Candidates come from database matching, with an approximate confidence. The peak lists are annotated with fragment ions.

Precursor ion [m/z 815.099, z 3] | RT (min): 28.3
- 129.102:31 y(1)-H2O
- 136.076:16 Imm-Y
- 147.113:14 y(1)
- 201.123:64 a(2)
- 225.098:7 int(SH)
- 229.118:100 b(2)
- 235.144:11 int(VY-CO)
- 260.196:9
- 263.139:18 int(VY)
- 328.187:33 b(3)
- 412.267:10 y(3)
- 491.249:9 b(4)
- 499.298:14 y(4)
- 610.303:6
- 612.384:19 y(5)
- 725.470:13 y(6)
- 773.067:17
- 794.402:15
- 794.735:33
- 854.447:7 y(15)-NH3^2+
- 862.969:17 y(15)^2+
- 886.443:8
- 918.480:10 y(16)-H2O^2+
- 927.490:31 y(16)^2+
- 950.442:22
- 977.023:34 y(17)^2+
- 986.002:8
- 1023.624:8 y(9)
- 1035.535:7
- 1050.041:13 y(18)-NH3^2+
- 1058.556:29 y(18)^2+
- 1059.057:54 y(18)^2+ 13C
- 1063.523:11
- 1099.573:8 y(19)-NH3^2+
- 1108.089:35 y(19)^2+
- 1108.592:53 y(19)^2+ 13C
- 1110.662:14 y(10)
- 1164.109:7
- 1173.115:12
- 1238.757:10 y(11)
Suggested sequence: VEVYVENQEDKSGQLILSHKK [confident]
Formula: C107H175N29O36 | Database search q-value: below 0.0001 | Precursor neutral mass: 2442.275 Da | Residues the ladder does not order: V1-E2, N7-D10, G13-L15, H19-K20

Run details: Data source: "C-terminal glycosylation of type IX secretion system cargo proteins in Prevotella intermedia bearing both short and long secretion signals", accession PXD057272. Material from Prevotella intermedia ATCC 25611 = DSM 20706 was analysed. Conditions of this sample: strain: ATCC 25611; medium: brain-heart infusion and tryptic soy broth with hemin, vitamin K and cysteine; time: 24 h growth. enzyme=trypsin. Measurements were performed with Orbitrap Fusion Lumos as the instrument.